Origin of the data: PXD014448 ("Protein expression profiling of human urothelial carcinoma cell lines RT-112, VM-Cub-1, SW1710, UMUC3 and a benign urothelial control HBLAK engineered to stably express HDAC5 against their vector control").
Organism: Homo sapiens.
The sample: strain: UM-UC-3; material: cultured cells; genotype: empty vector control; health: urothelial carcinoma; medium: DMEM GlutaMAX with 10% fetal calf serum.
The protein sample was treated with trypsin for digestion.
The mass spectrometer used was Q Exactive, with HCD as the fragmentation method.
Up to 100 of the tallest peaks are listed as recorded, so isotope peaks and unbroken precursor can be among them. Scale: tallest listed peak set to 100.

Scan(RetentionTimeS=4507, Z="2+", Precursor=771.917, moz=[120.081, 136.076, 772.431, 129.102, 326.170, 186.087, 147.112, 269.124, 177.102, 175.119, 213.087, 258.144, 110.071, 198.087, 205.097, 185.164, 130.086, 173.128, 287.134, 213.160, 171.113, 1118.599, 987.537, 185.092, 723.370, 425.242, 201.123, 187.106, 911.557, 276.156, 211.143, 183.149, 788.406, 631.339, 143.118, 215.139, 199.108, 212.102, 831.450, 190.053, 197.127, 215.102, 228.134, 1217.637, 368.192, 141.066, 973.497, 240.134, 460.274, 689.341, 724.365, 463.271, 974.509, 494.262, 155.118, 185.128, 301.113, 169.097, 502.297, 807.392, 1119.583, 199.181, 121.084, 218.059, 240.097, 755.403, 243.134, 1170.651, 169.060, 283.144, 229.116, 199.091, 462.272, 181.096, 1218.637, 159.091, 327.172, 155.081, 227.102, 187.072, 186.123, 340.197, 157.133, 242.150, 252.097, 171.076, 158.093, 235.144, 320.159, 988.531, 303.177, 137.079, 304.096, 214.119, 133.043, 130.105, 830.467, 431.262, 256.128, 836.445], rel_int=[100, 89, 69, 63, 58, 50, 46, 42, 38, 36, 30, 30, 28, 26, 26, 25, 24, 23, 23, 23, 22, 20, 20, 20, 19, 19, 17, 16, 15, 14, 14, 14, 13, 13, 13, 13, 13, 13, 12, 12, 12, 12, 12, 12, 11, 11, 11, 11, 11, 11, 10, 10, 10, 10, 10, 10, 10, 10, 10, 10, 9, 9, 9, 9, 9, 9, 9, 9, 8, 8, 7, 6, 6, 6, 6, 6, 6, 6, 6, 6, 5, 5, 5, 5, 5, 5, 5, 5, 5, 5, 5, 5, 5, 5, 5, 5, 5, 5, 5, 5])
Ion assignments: y1-H2O (129.102), b3 (326.170), y1 (147.112), b2 (213.087), y1-NH3 (130.086), y11 (1118.599), y10 (987.537), a2 (185.092), b4 (425.242), y6 (631.339), y8 (831.450), y12 (1217.637), y5 (502.297), y12 isotope (1218.637), b3 isotope (327.172), y1-H2O isotope (130.105), y4 (431.262)
Proposed peptide: DPIVMGVTVEAGQVK (confident)
Calculated mass: 1541.8123 Da | Intensity explained: 23% | Bond coverage: 9 of 14 | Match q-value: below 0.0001 | From protein: Eukaryotic translation initiation factor 5B (EIF5B, O60841) | Residues: 1106-1120 | Order not shown by the fragments: D1-P2, G6-V7, T8-V9, G12-V14